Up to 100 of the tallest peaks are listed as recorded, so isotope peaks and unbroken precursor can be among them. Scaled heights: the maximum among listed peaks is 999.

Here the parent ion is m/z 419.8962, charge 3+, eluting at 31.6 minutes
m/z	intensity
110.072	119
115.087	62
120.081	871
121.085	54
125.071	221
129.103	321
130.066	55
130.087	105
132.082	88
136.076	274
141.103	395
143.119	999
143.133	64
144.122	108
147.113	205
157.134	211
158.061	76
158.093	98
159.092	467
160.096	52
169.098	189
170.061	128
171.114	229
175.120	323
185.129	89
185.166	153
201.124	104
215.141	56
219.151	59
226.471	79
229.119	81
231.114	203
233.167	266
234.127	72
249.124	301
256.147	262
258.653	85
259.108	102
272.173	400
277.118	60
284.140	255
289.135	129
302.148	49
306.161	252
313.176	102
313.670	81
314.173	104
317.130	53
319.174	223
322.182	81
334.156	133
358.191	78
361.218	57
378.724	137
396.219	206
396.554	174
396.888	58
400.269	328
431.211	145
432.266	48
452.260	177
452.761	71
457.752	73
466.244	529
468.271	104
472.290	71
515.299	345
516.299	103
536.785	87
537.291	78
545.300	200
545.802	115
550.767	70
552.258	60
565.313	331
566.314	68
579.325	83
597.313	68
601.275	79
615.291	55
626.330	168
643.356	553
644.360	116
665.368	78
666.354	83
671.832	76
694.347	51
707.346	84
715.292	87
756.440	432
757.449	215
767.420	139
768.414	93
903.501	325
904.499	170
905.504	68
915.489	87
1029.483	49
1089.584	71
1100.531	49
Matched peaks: 120.081 is immonium F, 121.085 is immonium F M+1, 141.103 is a2, 158.093 is y1-NH3, 159.092 is immonium W, 160.096 is immonium W M+1, 169.098 is b2, 175.120 is y1, 272.173 is y2, 313.176 is y5-H2O++, 313.670 is y5-NH3++, 322.182 is y5++, 378.724 is y6++, 396.219 is y9+++, 396.554 is y9+++ M+1, 396.888 is y9+++ M+2, 400.269 is y3, 431.211 is PWF internal, 452.260 is y7++, 452.761 is y7++ M+1, 515.299 is y4, 516.299 is y4 M+1, 536.785 is y8-NH3++, 537.291 is y8-NH3++ M+1, 545.300 is y8++, 545.802 is y8++ M+1, 626.330 is y5-NH3, 643.356 is y5, 644.360 is y5 M+1, 756.440 is y6, 757.449 is y6 M+1, 903.501 is y7, 904.499 is y7 M+1, 905.504 is y7 M+2, 1089.584 is y8
Proposed peptide: APWFIQDKPR, 99%
Modifications: none
Elemental formula: C60H88N16O14
Calculated mass: 1256.6666 Da
Mass error: +0.1 ppm
Intensity explained: 45%
Backbone bonds with an ion: 9 of 9

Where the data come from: Protein cleavage by trypsin. Fragmentation was carried out by HCD.